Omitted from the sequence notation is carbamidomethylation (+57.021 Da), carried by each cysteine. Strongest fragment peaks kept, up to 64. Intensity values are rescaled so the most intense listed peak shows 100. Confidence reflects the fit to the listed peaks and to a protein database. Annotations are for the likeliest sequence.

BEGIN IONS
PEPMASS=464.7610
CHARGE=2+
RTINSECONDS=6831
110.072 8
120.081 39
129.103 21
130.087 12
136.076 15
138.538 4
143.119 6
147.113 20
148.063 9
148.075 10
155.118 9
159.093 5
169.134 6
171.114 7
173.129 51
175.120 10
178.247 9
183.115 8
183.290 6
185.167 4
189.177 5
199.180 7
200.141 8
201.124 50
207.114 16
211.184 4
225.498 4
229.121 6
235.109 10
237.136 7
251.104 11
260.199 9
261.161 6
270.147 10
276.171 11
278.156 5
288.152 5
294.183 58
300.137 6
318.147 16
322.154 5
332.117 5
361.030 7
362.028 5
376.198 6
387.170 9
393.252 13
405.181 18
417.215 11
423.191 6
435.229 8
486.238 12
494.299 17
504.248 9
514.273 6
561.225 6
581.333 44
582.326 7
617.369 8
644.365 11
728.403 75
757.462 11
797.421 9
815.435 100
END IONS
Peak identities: 147.113 y1, 294.183 y2, 393.252 y3, 494.299 y4, 581.333 y5, 728.403 y6, 815.435 y7, 201.124 b2, 435.229 b4, 129.103 y1-H2O, 130.087 y1-NH3, 276.171 y2-H2O, 797.421 y7-H2O, 183.115 b2-H2O, 417.215 b4-H2O, 173.129 a2, 207.114 int(SF-CO), 235.109 int(SF), 423.191 int(SFST), 120.081 F immonium
Peptide call: LSFSTVFK (confident, 99%)
Monoisotopic mass: 927.5066 Da | Share of listed intensity explained: 63% | Bond coverage: 7 of 7 | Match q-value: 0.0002 | From protein: DIS3-like exonuclease 2 (disl-2, Q09568) | Taxon: Caenorhabditis elegans | Neutral mass: 927.507 Da | Order not fixed by the main ion series: none

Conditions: Sample source (organism): Caenorhabditis elegans. The study asks how two protective Pseudomonas isolates from the natural C. elegans microbiota change the host proteome. Wild-type worms were raised on peptone-free medium plates with lawns of P. lurida MYb11, P. fluorescens MYb115 or the control E. coli OP50, and were harvested as young adults, with four biological replicates per diet. Sample conditions: material: whole body; genotype: wild type; treatment: Pseudomonas lurida MYb11; time: 12 h post L4 (young adult); medium: peptone-free medium plates. Peptides were produced with trypsin as the protease. Instrument used: Orbitrap Fusion Lumos. Fragmentation used: HCD.